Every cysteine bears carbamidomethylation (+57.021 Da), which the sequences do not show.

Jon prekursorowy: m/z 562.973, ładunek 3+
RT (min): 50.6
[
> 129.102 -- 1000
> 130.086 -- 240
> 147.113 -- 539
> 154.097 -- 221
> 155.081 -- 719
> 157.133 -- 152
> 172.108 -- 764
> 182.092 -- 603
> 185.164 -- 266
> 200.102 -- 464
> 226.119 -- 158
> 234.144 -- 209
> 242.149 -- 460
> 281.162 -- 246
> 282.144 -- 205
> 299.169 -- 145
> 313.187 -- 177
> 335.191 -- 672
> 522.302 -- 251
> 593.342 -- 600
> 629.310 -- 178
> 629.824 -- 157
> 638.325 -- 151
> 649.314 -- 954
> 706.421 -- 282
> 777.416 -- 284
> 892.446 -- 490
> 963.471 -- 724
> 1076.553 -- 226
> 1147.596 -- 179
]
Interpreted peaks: y_1-H2O (129.10), y_7 (649.31), a_2 (172.11), y_10 (963.47), y_3 (335.19), b_2-H2O (182.09), b_6-H2O (593.34), y_1 (147.11), b_2 (200.10), int IQ (242.15), y_8 (777.42), b_7-H2O (706.42), b_5-H2O (522.30), b_3-H2O (281.16), y_1-NH3 (130.09), y_11 (1076.55), y_2 (234.14), b_3-NH3 (282.14), y_12 (1147.60), int IQA (313.19), y_13++ (638.33), b_3 (299.17)
Assignment: QAVIQALADKGAADTSK
Probability: 0.99
Chemical formula: C71H123N21O26 | Theoretical neutral mass: 1685.8948 Da | Explained intensity: 80% | Bond coverage: 11 of 16 | Order not shown by the fragments: Q1-A2, A8-D9, G11-D14

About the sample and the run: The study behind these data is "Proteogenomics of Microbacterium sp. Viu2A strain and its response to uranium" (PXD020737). Sample from Microbacterium sp. Experimental condition: strain: Viu2A. Proteins were subjected to digestion with trypsin. The experiment used Q Exactive HF as its mass spectrometer.